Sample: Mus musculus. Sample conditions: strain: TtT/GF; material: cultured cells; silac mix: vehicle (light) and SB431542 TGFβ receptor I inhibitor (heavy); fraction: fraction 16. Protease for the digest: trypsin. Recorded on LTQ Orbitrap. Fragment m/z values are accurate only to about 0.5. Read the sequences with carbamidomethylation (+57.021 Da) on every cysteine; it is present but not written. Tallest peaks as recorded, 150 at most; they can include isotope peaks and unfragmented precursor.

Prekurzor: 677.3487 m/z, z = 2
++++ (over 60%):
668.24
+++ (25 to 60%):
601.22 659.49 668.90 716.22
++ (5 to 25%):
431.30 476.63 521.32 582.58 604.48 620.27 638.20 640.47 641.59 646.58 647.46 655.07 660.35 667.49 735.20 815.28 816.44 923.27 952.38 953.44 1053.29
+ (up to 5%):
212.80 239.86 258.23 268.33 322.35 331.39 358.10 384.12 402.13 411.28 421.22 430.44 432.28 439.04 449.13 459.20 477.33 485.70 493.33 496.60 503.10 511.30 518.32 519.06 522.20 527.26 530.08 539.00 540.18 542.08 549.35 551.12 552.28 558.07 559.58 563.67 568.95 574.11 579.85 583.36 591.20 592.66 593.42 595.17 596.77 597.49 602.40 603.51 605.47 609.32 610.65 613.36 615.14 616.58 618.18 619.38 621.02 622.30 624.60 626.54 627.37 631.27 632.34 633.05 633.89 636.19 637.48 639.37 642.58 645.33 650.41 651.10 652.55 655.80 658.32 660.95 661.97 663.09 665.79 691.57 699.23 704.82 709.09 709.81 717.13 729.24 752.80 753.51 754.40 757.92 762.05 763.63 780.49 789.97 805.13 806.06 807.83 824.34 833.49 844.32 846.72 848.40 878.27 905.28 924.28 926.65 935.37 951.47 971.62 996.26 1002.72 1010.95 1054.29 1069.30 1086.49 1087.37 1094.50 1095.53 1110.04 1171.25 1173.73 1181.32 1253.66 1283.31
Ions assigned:
mz,ion
431.30,y3
432.28,y3 M+1
476.63,y8^2
527.26,y9^2
530.08,y4
539.00,b5
591.20,y10^2
601.22,y5
602.40,y5 M+1
620.27,b6-H2O
638.20,b6
639.37,b6 M+1
668.24,prec-H2O^2
716.22,y6
717.13,y6 M+1
735.20,b7-H2O
815.28,y7
816.44,y7 M+1
824.34,b8
905.28,b9-H2O
923.27,b9
924.28,b9 M+1
952.38,y8
953.44,y8 M+1
1053.29,y9
1054.29,y9 M+1
Peptide matches:
1. ATQTHVDAVYSR[Label:13C(6)], probability 99%
Molecular formula: C51[13C]6H90N18O20
Precursor mass error: +3.6 ppm
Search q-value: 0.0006
Organism: Mus musculus
Neutral mass: 1352.683 Da